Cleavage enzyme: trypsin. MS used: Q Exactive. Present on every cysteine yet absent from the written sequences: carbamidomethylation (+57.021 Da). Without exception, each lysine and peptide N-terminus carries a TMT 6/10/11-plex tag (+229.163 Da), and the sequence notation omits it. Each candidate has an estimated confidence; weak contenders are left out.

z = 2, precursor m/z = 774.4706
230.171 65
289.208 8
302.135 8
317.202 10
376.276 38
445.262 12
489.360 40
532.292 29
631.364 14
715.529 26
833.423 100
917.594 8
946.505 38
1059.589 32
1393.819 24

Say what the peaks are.
376.276 (y(1) +K), 489.360 (y(2) +L), 715.529 (y(4) +LI), 917.594 (y(6) +SD), 317.202 (b(1) +S), 445.262 (b(3) +GA), 532.292 (b(4) +S), 631.364 (b(5) +V), 833.423 (b(7) +SD), 946.505 (b(8) +L), 1059.589 (b(9) +I), 289.208 (a(1)), 302.135 (internal-VSD), 230.171 (whole tag)

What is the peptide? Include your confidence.
1. SGASVSDLILK: secure

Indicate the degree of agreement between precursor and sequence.
Against the calculated m/z of 774.4741, the error is -4.5 ppm.

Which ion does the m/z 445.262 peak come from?
The annotation at m/z 445.262 is b(3), which stands for the first 3 residues (SGA), charge 1+.

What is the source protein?
Histone H1/H5 family protein (si:ch211-103n10.5, A0AB13A3U5), residues 25 to 35.

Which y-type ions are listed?
y1, y2, y4 and y6.